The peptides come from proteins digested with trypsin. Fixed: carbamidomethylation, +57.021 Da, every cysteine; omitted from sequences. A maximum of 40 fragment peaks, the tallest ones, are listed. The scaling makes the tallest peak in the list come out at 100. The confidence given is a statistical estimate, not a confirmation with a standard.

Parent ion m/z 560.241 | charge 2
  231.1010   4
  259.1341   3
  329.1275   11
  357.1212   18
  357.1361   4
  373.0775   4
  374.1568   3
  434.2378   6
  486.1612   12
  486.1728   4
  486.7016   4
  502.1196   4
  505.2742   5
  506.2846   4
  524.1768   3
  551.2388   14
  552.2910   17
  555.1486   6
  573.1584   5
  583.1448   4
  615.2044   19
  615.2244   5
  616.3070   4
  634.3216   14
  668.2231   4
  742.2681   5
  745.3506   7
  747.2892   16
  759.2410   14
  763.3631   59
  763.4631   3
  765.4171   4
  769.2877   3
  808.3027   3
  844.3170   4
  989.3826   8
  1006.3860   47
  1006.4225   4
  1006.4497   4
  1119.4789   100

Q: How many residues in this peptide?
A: 8 amino acid residues.

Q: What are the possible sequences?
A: IY[Phospho]EEAWTK
Est. probability: 0.99

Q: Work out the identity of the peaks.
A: 329.1275 [a2]; 357.1212 [b2]; 373.0775 [int(Y[Phospho]E)]; 434.2378 [y3]; 486.1612 [b3]; 502.1196 [int(Y[Phospho]EE)]; 505.2742 [y4]; 551.2388 [precursor-18^2]; 573.1584 [int(Y[Phospho]EEA)]; 615.2044 [b4]; 616.3070 [y5-18]; 634.3216 [y5]; 668.2231 [b5-18]; 745.3506 [y6-18]; 763.3631 [y6]; 1006.3860 [y7]; 1119.4789 [precursor]